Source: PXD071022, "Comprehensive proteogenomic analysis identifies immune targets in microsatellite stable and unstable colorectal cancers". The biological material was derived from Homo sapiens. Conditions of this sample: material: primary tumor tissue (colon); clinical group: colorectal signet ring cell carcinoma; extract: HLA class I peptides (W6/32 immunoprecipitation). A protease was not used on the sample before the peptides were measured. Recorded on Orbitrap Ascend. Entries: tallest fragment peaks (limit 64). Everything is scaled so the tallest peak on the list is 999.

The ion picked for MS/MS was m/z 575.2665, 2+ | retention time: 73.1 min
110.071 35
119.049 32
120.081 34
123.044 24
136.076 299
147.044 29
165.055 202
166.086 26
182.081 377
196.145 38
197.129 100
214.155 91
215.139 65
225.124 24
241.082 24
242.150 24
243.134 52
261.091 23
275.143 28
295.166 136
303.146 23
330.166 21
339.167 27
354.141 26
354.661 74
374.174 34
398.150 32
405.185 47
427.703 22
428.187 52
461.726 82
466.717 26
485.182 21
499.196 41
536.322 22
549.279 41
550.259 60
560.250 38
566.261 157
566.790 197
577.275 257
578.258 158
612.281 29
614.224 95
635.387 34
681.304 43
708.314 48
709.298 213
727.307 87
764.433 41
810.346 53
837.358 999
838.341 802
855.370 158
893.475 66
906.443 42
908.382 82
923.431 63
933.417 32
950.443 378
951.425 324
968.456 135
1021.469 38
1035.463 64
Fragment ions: y1+ +Y at 182.081; y2+ +L at 295.166; y7+ at 908.382; y8+ +L at 1021.469; b2+ +QL at 242.150; b7+ at 855.370; b7++ at 428.187; b8+ +L at 968.456; b2-NH3+ at 225.124; b3-H2O+ at 339.167; b5-H2O+ at 577.275; b5-NH3+ at 578.258; b6-H2O+ at 708.314; b6-NH3+ at 709.298; b6-H2O++ at 354.661; b7-H2O+ at 837.358; b7-NH3+ at 838.341; b8-H2O+ at 950.443; b8-NH3+ at 951.425; a2+ at 214.155; parent-H2O++ at 566.261; internal EL-CO at 215.139; internal EL at 243.134; internal ME at 261.091; internal LDT at 330.166; internal DTH at 354.141; internal MEL at 374.174; internal HME at 398.150; internal DTHM at 485.182; internal THME at 499.196; imm H at 110.071; imm Y at 136.076
Possible identities:
* QLDTHMELY (99%)
Modifications: none
Elemental formula: C50H76N12O17S
Share of listed intensity explained: 75%
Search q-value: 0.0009
From protein: Microtubule-actin cross-linking factor 1, isoforms 6/7 (MACF1, O94854)
Protein positions: 2498-2506
Taxon: Homo sapiens
Order not fixed by the main ion series: D3-E7
Probable second peptide in the scan: QEEEVRTLF (2+, m/z 575.79): y1+ at 166.086; y4+ at 536.322; y5+ at 635.387; y6+ at 764.433; y7+ at 893.475